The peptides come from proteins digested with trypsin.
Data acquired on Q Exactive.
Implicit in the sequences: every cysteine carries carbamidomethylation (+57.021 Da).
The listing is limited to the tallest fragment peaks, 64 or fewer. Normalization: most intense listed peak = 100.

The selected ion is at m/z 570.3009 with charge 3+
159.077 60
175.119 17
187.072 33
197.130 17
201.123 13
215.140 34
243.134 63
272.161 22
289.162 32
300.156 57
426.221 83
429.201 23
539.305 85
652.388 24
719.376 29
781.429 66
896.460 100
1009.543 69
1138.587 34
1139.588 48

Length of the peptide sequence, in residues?
Residue count: 15.

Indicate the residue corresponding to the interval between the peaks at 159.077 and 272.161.
A residue mass of 113.084, that of leucine or isoleucine (L/I), matches the observed gap of 113.084.

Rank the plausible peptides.
SAIGELELDEILHNR 99%

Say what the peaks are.
159.077 b2
175.119 y1
187.072 int. GE
215.140 int. EL-CO
243.134 int. EL
272.161 b3
289.162 y2
300.156 int. IGE
426.221 y3
429.201 int. GELE
539.305 y4
652.388 y5
719.376 y12++
781.429 y6
896.460 y7
1009.543 y8
1138.587 y9

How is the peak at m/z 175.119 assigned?
Ion: y1. m/z: 175.119. Corresponds to the last residue (R), charge 1+.